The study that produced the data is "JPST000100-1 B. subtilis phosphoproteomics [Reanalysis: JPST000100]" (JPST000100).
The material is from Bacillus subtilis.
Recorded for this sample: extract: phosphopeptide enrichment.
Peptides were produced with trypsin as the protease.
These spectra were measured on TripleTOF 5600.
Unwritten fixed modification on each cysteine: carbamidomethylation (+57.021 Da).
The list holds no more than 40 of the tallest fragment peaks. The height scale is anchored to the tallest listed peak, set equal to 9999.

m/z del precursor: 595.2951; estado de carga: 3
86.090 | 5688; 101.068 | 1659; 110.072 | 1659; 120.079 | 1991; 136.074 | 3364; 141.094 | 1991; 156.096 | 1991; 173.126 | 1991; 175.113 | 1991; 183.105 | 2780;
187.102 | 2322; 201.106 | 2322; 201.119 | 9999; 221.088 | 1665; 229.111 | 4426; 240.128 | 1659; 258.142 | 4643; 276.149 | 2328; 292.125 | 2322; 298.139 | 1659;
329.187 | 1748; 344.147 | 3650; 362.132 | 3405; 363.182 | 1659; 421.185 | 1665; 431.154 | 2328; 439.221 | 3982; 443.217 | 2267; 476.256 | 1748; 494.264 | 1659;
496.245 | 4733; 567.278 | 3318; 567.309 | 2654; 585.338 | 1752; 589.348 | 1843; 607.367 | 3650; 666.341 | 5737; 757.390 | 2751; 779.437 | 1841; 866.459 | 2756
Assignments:
136.074,imm. Y
201.119,a2
258.142,y2-H2O
344.147,b3
439.221,y3
443.217,b4
496.245,y4
567.278,y5
666.341,y6
779.437,y7
866.459,y8
Suggested sequence: DIDVM[+15.9949]SIQSLVAGYEK
Confidence: confident, 99%
Modifications: oxidation on M5 | Molecular formula: C77H126N18O28S | Calculated mass: 1782.8710 Da | Precursor mass error: -4.2 ppm | Cleavages seen: 8 of 15 | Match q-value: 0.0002 | Source protein: SPbeta prophage-derived glycosyltransferase SunS (sunS, O31986) | Position in protein: 35-50 | Protein's organism: Bacillus subtilis | Measured neutral mass: 1782.863 Da